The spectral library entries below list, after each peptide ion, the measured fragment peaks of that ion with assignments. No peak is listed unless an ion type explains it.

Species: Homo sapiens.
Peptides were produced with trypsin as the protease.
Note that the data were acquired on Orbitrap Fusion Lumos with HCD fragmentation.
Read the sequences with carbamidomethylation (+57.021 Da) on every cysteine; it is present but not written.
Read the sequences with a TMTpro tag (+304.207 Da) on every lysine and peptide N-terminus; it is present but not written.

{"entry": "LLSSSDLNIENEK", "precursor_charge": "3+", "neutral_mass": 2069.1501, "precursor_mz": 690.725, "peaks": [[183.112, 54, "int LS-H2O"], [200.139, 88, "int LN-CO"], [201.123, 79, "int LS"], [226.082, 65, "int EN-H2O"], [228.134, 78, "int LN"], [244.092, 37, "int EN"], [305.214, 132, "cleaved tag"], [357.177, 31, "int NIE"], [377.130, 37, "int SSSD"], [390.303, 31, "a1+"], [418.298, 304, "b1+"], [451.320, 596, "y1+"], [531.382, 396, "b2+"], [562.352, 66, "y2-H2O+"], [580.362, 233, "y2+"], [600.404, 85, "b3-H2O+"], [618.414, 252, "b3+"], [677.379, 74, "y3-NH3+"], [687.436, 77, "b4-H2O+"], [694.405, 423, "y3+"], [705.446, 113, "b4+"], [774.468, 59, "b5-H2O+"], [792.479, 88, "b5+"], [805.437, 107, "y4-H2O+"], [806.424, 121, "y4-NH3+"], [823.448, 355, "y4+"], [889.495, 53, "b6-H2O+"], [907.506, 999, "b6+"], [936.533, 68, "y5+"], [992.597, 35, "a7+"], [1020.590, 201, "b7+"], [1106.638, 36, "a8+"], [1134.632, 297, "b8+"]]}
Match confidence: 99%

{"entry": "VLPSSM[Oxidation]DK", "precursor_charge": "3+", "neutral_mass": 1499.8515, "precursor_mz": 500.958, "peaks": [[235.074, 25, "int SM[Oxidation]"], [305.214, 130, "cleaved tag"], [376.287, 113, "a1+"], [404.282, 609, "b1+"], [451.320, 381, "y1+"], [489.371, 42, "a2+"], [492.753, 28, "y6++"], [517.367, 999, "b2+"], [566.347, 450, "y2+"], [649.384, 71, "y3-CH4SO+"], [673.458, 241, "a4+"], [683.441, 92, "b4-H2O+"], [701.451, 121, "b4+"], [713.382, 44, "y3+"], [736.416, 50, "y4-CH4SO+"], [760.488, 24, "a5+"], [770.472, 95, "b5-H2O+"], [788.482, 45, "b5+"], [800.414, 24, "y4+"], [823.448, 39, "y5-CH4SO+"], [887.447, 28, "y5+"]]}
Match confidence: 99%

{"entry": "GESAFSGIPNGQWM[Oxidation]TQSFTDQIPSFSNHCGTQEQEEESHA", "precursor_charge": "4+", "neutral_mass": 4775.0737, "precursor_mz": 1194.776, "peaks": [[110.071, 76, "imm H"], [120.080, 226, "imm F"], [159.091, 56, "imm W"], [212.102, 81, "int PN"], [227.113, 129, "y2+"], [269.124, 85, "int PNG"], [314.145, 105, "y3+"], [334.121, 36, "int WM[Oxidation]"], [345.140, 57, "int TDQ"], [397.182, 167, "int PNGQ"], [443.188, 42, "y4+"], [491.278, 83, "b2+"], [560.299, 56, "b3-H2O+"], [572.230, 38, "y5+"], [578.310, 106, "b3+"], [583.260, 41, "int PNGQW"], [621.352, 62, "a4+"], [631.336, 64, "b4-H2O+"], [649.347, 487, "b4+"], [701.272, 46, "y6+"], [730.296, 35, "int PNGQWM[Oxidation]"], [768.420, 46, "a5+"], [771.299, 37, "y13++"], [796.415, 199, "b5+"], [829.331, 39, "y7+"], [865.432, 36, "b6-H2O+"], [883.447, 186, "b6+"], [912.476, 34, "a7+"], [922.458, 165, "b7-H2O+"], [940.469, 999, "b7+"], [958.374, 48, "y8+"], [1025.558, 232, "a8+"], [1028.411, 35, "y18-H2O++"], [1028.908, 55, "y18-NH3++"], [1029.409, 89, "y18-NH3++ 13C"], [1037.413, 213, "y18++"], [1037.914, 329, "y18++ 13C"], [1053.552, 951, "b8+"], [1244.502, 76, "y11+"], [1245.501, 82, "y11+ 13C"], [1404.533, 50, "y12+"], [1405.533, 53, "y12+ 13C"], [1449.734, 38, "b12+"]]}
Match confidence: 99%

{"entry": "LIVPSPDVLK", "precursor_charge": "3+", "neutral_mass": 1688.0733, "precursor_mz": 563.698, "peaks": [[157.097, 82, "int PS-CO"], [167.081, 37, "int PS-H2O"], [185.092, 168, "int PS"], [213.087, 337, "int PD"], [266.150, 26, "int VPS-H2O"], [284.160, 61, "int VPS"], [300.118, 42, "int SPD"], [305.214, 58, "cleaved tag"], [312.155, 195, "int PDV"], [390.304, 72, "a1+"], [397.171, 126, "int PSPD"], [418.298, 361, "b1+"], [438.280, 89, "y5++"], [451.320, 739, "y1+"], [496.240, 31, "int PSPDV"], [503.388, 46, "a2+"], [531.383, 704, "b2+"], [602.456, 90, "a3+"], [630.451, 999, "b3+"], [663.472, 182, "y3+"], [778.499, 185, "y4+"], [786.540, 35, "a5+"], [796.525, 55, "b5-H2O+"], [814.535, 205, "b5+"], [875.551, 119, "y5+"], [962.581, 32, "y6+"], [1026.613, 95, "b7+"]]}
Match confidence: 99%

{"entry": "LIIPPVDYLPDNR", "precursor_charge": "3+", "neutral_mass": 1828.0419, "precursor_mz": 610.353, "peaks": [[136.076, 120, "imm Y"], [169.133, 96, "int PV-CO"], [175.119, 71, "y1+"], [197.128, 24, "int PV"], [251.124, 37, "y4++"], [272.135, 73, "y2-NH3+"], [289.161, 544, "y2+"], [294.181, 70, "int PPV"], [305.214, 59, "cleaved tag"], [312.155, 113, "int PVD"], [390.303, 62, "a1+"], [409.208, 263, "int PPVD"], [418.298, 442, "b1+"], [475.218, 61, "int PVDY"], [484.214, 81, "y4-NH3+"], [501.241, 352, "y4+"], [503.388, 67, "a2+"], [531.383, 961, "b2+"], [544.772, 54, "y9++"], [572.271, 31, "int PPVDY"], [588.302, 21, "int PVDYL"], [593.298, 294, "y10++"], [614.325, 102, "y5+"], [616.471, 89, "a3+"], [644.466, 999, "b3+"], [685.354, 39, "int PPVDYL"], [777.388, 288, "y6+"], [892.414, 388, "y7+"], [991.483, 168, "y8+"], [1052.667, 40, "b7+"], [1071.513, 18, "y9-NH3+"], [1088.535, 373, "y9+"], [1185.587, 85, "y10+"]]}
Match confidence: 99%